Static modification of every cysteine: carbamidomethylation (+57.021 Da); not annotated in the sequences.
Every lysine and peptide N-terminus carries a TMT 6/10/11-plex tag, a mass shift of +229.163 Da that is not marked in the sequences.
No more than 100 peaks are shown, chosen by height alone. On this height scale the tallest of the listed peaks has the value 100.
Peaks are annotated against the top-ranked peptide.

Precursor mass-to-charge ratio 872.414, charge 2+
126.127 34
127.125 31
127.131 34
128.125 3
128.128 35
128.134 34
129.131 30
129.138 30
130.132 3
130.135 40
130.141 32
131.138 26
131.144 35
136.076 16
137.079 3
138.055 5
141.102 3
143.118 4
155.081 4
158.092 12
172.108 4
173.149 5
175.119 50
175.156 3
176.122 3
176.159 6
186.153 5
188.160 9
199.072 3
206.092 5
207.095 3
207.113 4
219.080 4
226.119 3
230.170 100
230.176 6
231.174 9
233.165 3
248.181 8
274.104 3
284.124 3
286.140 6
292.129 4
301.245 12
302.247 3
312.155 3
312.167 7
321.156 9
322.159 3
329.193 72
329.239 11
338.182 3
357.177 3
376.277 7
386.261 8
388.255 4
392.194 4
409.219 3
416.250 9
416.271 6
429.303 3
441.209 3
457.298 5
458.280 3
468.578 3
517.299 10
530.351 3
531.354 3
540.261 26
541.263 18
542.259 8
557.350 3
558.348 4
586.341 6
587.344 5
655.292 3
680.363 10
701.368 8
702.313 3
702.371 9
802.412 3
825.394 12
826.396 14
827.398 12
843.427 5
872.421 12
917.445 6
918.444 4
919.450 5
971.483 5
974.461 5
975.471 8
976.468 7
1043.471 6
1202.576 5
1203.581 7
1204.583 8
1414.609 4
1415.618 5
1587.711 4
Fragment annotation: {"126.127": "tag reporter", "127.125": "tag reporter", "127.131": "tag reporter", "128.125": "tag reporter", "128.128": "tag reporter", "128.134": "tag reporter", "129.131": "tag reporter", "129.138": "tag reporter", "130.132": "tag reporter", "130.135": "tag reporter", "130.141": "tag reporter", "131.138": "tag reporter", "131.144": "tag reporter", "136.076": "imm. Y", "137.079": "imm. Y isotope", "158.092": "y1-NH3", "175.119": "y1", "176.122": "y1 isotope", "230.170": "whole tag", "231.174": "whole tag isotope", "312.167": "y3-NH3", "329.193": "y3", "388.255": "a1", "416.250": "b1", "517.299": "b2", "680.363": "b3", "702.313": "y6", "843.427": "b4", "971.483": "b5", "1415.618": "b9"}
Hits:
  WTYYQAEEDPGR [0.99]
Bond coverage: 8 of 11
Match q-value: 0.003
Protein's organism: Rattus norvegicus
Probable second peptide in the scan: VGAEDTDGIDMAYR [z=2] - y2 338.182, b2 386.261, y3 409.219, b3 457.298, y4 540.261, b4 586.341, y5 655.292, b5 701.368, b6 802.412, y7 825.394, b7 917.445, b8 974.461, b10 1202.576

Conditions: organism=Rattus norvegicus. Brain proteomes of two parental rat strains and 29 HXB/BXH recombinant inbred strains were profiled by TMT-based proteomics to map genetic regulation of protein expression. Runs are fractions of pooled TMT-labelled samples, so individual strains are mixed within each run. Sample conditions: material: whole brain. Protease: trypsin. Spectra were acquired by HCD fragmentation; the instrument was Orbitrap Fusion.